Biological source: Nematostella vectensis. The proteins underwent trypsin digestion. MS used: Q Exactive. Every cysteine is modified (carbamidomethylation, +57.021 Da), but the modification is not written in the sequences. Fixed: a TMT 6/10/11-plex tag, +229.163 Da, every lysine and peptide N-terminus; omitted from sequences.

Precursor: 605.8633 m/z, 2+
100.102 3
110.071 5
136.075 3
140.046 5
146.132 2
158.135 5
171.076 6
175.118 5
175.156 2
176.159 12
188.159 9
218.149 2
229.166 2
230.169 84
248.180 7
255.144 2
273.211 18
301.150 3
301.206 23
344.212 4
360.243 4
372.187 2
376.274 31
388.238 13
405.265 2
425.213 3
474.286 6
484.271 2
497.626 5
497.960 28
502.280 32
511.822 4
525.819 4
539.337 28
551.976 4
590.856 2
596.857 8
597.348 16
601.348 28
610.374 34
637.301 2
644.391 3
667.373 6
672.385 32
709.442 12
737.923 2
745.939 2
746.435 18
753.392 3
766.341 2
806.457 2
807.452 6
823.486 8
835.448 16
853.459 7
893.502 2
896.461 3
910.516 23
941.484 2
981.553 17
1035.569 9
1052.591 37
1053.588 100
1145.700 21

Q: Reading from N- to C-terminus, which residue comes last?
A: K = lysine.

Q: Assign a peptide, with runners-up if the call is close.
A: ASNVAYK
Assignment confidence: 0.99
Alternative assignments: none

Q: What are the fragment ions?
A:
376.274,y1
539.337,y2
610.374,y3
709.442,y4
823.486,y5
910.516,y6
301.206,b1
388.238,b2
502.280,b3
601.348,b4
672.385,b5
835.448,b6
806.457,y5-NH3
484.271,b3-H2O
273.211,a1
360.243,a2
474.286,a3
644.391,a5
807.452,a6
596.857,parent-H2O 2+
597.348,parent-NH3 2+
301.150,int(SNV)
372.187,int(SNVA)
136.075,imm(Y)
230.169,tag ion

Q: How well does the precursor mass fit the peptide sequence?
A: Since the calculated m/z is 605.8634, the error works out to -0.2 ppm.

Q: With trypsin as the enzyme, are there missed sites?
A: None were missed.

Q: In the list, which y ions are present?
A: y1, y2, y3, y4, y5 and y6.

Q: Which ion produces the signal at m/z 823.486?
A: What appears at m/z 823.486 is y5, namely the last 5 residues (NVAYK), charge 1+.